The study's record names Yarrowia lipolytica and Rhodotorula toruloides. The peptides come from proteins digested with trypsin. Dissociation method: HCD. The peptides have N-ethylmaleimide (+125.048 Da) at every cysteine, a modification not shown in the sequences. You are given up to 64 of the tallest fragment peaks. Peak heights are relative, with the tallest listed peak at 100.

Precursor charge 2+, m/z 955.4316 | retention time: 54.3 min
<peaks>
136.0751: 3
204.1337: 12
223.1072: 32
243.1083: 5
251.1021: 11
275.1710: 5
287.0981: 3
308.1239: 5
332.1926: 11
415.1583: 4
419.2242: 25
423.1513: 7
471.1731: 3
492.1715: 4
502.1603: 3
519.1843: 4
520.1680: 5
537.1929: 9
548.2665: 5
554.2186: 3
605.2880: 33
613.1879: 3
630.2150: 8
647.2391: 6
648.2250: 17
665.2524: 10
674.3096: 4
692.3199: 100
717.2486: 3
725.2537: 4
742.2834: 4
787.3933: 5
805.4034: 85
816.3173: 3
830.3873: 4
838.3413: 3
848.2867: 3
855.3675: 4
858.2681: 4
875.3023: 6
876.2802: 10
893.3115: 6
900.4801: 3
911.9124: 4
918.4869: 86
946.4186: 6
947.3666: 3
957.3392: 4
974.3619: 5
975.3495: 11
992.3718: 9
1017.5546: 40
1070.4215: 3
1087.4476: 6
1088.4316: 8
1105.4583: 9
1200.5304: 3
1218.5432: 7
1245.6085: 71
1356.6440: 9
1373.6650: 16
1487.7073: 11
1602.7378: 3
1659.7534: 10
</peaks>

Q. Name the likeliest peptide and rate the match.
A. SYGDNQCVIISGESGAGK - high

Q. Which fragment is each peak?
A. y2 at 204.1337, y3 at 275.1710, y4 at 332.1926, y5 at 419.2242, y6 at 548.2665, y7 at 605.2880, y8 at 692.3199, y9 at 805.4034, y10 at 918.4869, y11 at 1017.5546, y12 at 1245.6085, y13 at 1373.6650, y14 at 1487.7073, y15 at 1602.7378, y16 at 1659.7534, y16++ at 830.3873, y17++ at 911.9124, b2 at 251.1021, b3 at 308.1239, b4 at 423.1513, b5 at 537.1929, b6 at 665.2524, b7 at 893.3115, b8 at 992.3718, b9 at 1105.4583, b10 at 1218.5432, y8-H2O at 674.3096, y9-H2O at 787.3933, y10-H2O at 900.4801, y13-NH3 at 1356.6440, b5-H2O at 519.1843, b5-NH3 at 520.1680, b6-H2O at 647.2391, b6-NH3 at 648.2250, b7-H2O at 875.3023, b7-NH3 at 876.2802, b8-H2O at 974.3619, b8-NH3 at 975.3495, b9-H2O at 1087.4476, b9-NH3 at 1088.4316, b10-H2O at 1200.5304, a2 at 223.1072, parent-H2O++ at 946.4186, int NQ at 243.1083, int GDN at 287.0981, int GDNQ at 415.1583, imm Y at 136.0751

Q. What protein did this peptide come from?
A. RHTO0S03e01640g1_1 (RHTO0S_03e01640g, A0A061AKA8, Rhodotorula toruloides), residues 127 to 144; the same sequence is also encoded elsewhere (other genes: 3).

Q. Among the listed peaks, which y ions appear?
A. y2, y3, y4, y5, y6, y7, y8, y9, y10, y11, y12, y13, y14, y15, y16 and y17.